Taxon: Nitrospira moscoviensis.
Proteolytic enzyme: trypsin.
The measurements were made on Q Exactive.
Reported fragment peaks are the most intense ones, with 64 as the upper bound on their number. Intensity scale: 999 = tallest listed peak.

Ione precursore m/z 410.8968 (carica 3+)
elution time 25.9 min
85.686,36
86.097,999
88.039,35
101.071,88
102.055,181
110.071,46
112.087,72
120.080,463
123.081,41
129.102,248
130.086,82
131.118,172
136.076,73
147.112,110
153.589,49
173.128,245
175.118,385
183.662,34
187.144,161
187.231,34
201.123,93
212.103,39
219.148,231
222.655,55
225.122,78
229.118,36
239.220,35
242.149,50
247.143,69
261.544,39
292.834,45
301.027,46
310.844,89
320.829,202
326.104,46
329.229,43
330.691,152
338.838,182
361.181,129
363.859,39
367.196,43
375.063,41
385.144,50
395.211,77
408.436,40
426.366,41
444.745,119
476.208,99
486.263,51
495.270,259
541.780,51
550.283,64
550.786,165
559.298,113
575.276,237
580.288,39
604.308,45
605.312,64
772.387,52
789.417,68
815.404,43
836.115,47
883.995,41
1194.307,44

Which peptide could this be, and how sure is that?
{"LQTVESEIRR": "99%"}

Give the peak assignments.
86.097 [immonium L/I] | 101.071 [immonium Q] | 102.055 [immonium E] | 112.087 [immonium R-NH3] | 175.118 [y1] | 222.655 [y3++] | 225.122 [b2-NH3] | 242.149 [b2] | 330.691 [y5++] | 395.211 [y6++] | 444.745 [y7++] | 486.263 [y8-H2O++] | 495.270 [y8++] | 550.786 [y9-NH3++] | 559.298 [y9++] | 772.387 [y6-NH3] | 789.417 [y6]

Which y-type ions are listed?
y1, y3, y5, y6, y7, y8 and y9.

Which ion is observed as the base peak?
The signal at m/z 86.097 is annotated immonium L/I: the immonium ion of leucine or isoleucine.

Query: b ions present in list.
b2.

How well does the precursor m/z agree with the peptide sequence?
m/z calculated: 410.8982. Resulting error: -3.4 ppm.